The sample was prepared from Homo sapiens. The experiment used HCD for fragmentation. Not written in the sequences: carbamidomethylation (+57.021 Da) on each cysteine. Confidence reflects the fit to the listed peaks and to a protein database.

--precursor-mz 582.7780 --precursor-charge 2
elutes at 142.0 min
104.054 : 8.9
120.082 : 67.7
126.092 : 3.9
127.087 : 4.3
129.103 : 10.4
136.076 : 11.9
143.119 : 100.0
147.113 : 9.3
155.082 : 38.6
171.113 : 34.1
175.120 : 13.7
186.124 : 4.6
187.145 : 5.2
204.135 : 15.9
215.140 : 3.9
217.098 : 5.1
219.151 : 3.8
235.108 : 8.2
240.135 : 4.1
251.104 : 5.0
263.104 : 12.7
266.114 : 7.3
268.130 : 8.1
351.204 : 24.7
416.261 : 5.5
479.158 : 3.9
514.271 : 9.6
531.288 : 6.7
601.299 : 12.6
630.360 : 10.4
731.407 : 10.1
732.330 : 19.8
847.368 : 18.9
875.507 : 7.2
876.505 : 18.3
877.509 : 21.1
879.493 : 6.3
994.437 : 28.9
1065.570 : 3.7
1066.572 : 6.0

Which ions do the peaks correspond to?
- a2, 143.119
- F immonium, 120.082
- b2, 171.113
- y8, 994.437
- y3, 351.204
- y7, 847.368
- y2, 204.135
- int FD, 263.104
- y5, 601.299
- Y immonium, 136.076
- y1-H2O, 129.103
- y4, 514.271
- y1, 147.113
- M immonium, 104.054
- int FD-CO, 235.108
- int SY, 251.104
- y2-H2O, 186.124

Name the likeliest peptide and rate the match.
AVFDMSYFGK 0.99

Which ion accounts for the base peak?
The identity of the m/z 143.119 peak is a2: the first 2 residues (AV), charge 1+, minus CO.